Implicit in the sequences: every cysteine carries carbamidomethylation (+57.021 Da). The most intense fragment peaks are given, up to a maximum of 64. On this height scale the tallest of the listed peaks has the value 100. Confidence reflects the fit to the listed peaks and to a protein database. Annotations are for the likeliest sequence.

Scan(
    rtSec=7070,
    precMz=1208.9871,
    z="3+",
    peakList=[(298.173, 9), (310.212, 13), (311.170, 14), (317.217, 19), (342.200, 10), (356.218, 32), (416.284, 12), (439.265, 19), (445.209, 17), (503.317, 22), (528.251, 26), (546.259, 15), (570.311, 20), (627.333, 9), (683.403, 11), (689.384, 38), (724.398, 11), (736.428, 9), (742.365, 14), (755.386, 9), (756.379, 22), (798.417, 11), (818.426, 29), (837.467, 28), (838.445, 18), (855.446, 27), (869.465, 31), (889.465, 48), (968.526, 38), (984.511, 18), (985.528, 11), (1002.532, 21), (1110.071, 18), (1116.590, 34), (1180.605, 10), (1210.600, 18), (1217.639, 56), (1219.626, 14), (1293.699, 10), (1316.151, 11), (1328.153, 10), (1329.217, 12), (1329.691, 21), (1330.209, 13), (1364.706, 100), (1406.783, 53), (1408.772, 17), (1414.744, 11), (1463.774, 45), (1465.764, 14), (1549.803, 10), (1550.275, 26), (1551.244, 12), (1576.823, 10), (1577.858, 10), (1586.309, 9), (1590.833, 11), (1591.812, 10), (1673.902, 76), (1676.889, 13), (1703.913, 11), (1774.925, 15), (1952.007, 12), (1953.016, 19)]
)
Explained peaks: 317.217 [y3 +GIK], 416.284 [y4 +V], 503.317 [y5 +S], 689.384 [y7 +GE], 818.426 [y8 +E], 889.465 [y9 +A], 1002.532 [y10 +L], 1116.590 [y11 +N], 1217.639 [y12 +T], 1364.706 [y13 +F], 1463.774 [y14 +V], 1673.902 [y16 +PI], 837.467 [y16(2+)], 1774.925 [y17 +T], 1110.071 [y21(2+)], 1329.217 [y25(2+)], 356.218 [b3 +LLE], 570.311 [b5 +VD], 683.403 [b6 +L], 798.417 [b7 +D], 869.465 [b8 +A], 968.526 [b9 +V], 1406.783 [b13], 1952.007 [b18], 985.528 [y10-NH3], 1576.823 [y30-H2O(2+)], 298.173 [int(PSL)], 310.212 [int(PIV)], 311.170 [int(PNV)], 342.200 [int(LEV)], 439.265 [int(VKPN)], 445.209 [int(PSLM(+15.99))], 546.259 [int(PSLM(+15.99)T)], 1953.016 [b18 M+1]
Interpretation: LLEVDLDAVKPNVPSLM(+15.99)TPIVFTNLAEGESVGIK
Probability correct: 0.99
PTMs: oxidation on M17; Backbone bonds with an ion: 20 of 33; Protein: PTS system glucose-specific transporter subunit IICBA (BATR1942_04710, A0ABM5LVL4); Organism: Bacillus atrophaeus; Neutral mass: 3623.939 Da

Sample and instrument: Sample source (organism): Bacillus atrophaeus ATCC 9372. The sample: strain: ATCC 9372; material: spores; extract: SDS-PAGE single band, trypsin digest. Protein cleavage by trypsin. Instrument = Q Exactive HF.